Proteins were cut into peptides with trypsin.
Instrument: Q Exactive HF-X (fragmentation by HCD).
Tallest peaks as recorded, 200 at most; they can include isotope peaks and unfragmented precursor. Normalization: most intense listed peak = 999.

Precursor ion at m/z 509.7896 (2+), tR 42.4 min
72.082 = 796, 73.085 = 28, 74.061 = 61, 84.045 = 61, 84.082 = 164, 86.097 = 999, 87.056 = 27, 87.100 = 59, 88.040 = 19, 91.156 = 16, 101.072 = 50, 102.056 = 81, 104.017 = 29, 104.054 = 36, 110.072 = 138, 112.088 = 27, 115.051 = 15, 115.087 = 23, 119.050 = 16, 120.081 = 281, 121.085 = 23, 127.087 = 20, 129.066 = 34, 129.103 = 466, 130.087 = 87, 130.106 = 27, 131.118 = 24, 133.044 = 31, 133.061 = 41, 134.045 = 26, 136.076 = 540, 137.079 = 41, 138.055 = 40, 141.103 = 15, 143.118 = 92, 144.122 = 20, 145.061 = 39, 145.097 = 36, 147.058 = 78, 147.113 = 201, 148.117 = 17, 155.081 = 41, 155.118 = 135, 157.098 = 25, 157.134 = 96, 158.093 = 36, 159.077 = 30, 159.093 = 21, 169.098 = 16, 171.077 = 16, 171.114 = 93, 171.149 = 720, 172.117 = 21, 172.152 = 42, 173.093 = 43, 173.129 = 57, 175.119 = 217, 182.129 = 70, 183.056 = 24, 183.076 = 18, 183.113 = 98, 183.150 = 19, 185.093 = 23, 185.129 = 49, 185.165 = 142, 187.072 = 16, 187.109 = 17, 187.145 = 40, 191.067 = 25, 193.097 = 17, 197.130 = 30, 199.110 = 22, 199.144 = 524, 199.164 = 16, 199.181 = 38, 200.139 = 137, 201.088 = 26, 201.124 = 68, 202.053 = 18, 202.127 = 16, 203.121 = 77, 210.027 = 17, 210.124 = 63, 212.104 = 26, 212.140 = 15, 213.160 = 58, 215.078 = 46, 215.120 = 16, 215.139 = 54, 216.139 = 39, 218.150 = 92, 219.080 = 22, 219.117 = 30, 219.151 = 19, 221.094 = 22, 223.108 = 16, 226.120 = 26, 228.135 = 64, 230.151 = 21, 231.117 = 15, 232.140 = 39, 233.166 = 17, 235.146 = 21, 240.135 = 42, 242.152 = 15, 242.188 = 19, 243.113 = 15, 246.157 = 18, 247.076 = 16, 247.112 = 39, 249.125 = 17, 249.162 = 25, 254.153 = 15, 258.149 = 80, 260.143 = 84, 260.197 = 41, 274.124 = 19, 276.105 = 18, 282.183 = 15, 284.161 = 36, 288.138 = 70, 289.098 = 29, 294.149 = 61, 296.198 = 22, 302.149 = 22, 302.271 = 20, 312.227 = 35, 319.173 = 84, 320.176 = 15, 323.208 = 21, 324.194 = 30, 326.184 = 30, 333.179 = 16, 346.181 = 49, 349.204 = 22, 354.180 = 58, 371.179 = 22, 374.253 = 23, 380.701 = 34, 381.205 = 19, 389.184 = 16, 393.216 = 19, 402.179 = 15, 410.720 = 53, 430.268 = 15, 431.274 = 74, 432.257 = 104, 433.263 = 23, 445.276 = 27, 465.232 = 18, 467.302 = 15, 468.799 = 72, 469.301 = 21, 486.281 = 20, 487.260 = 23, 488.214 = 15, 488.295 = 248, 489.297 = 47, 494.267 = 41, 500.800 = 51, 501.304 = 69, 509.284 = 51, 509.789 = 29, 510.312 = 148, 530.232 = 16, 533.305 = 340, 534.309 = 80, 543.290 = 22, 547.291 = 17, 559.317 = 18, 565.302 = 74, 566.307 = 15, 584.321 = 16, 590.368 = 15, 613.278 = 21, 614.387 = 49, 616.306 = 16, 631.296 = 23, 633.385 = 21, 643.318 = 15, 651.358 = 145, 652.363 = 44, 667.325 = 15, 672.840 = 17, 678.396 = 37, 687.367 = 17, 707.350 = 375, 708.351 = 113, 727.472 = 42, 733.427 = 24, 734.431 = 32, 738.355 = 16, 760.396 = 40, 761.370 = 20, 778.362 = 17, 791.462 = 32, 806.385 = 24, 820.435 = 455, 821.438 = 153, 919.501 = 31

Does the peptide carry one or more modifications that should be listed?
Yes, the peptide is modified: propionamide on C4.

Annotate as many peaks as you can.
175.119 y1 | 232.140 y2 | 319.173 y3 | 432.257 y4 | 533.305 y5 | 707.350 y6 | 354.180 y6 2+ | 820.435 y7 | 410.720 y7 2+ | 919.501 y8 | 199.144 b2 | 312.227 b3 | 158.093 y1-NH3 | 302.149 y3-NH3 | 258.149 y5-H2O 2+ | 171.149 a2 | 509.789 precursor 2+ | 145.061 internal-SG | 173.129 internal-IS-CO | 183.113 internal-IS-H2O | 185.165 internal-VL-CO | 187.145 internal-TI-CO | 197.130 internal-TI-H2O | 201.124 internal-IS | 213.160 internal-VL | 215.139 internal-TI | 260.143 internal-LC(+71.04)-CO | 288.138 internal-LC(+71.04) | 389.184 internal-LC(+71.04)T | 72.082 imm(V) | 74.061 imm(T) | 86.097 imm(L/I) | 112.088 imm(R-NH3) | 73.085 imm(V) isotope | 87.100 imm(L/I) isotope | 172.152 a2 isotope | 202.127 internal-IS isotope | 320.176 y3 isotope | 433.263 y4 isotope | 534.309 y5 isotope | 708.351 y6 isotope | 821.438 y7 isotope

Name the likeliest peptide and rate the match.
VVLC(+71.04)TISGR
Probability: 0.90

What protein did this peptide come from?
Translation initiation factor IF-1, chloroplastic (Esi_0094_0058, D7G916), residues 89 to 97.